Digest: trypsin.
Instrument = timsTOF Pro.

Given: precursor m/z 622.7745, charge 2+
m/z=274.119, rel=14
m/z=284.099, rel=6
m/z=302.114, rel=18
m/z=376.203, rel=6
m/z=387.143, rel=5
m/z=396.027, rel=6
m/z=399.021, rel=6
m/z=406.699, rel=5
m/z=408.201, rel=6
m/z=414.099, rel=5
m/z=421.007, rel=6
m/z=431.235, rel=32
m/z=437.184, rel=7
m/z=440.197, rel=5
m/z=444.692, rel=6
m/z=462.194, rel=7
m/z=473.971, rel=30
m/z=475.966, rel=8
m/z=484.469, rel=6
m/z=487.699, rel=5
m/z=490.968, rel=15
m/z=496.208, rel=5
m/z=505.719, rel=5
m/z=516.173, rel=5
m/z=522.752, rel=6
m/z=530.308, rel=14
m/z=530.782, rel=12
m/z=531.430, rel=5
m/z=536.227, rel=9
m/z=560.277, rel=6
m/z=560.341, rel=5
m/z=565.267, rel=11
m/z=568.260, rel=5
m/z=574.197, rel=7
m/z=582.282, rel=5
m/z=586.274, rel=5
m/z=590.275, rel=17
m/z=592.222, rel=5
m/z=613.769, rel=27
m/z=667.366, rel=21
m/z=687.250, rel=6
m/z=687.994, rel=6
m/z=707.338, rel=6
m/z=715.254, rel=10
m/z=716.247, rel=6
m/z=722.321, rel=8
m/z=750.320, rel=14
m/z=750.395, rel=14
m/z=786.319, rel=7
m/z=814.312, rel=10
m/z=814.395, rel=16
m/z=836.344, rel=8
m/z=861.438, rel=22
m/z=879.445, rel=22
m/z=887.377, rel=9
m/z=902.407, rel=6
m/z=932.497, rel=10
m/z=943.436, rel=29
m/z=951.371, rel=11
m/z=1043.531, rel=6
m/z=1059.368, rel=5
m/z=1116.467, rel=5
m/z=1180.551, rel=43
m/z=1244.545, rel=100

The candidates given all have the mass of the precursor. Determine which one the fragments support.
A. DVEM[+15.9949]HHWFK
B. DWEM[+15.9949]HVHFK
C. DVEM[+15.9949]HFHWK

DWEM[+15.9949]HVHFK, labeled B.

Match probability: 99%
Identified fragments:
a2 274.12
b2-H2O 284.10
b2 302.11
y3 431.24
y4 530.31
y8^2 565.27
parent-H2O^2 613.77
y5 667.37
a5 687.25
b5 715.25
b6-CH4SO 750.32
a6 786.32
b6 814.31
y6 814.40
y7-CH4SO 879.45
b7-CH4SO 887.38
y7 943.44
b7 951.37
parent 1244.55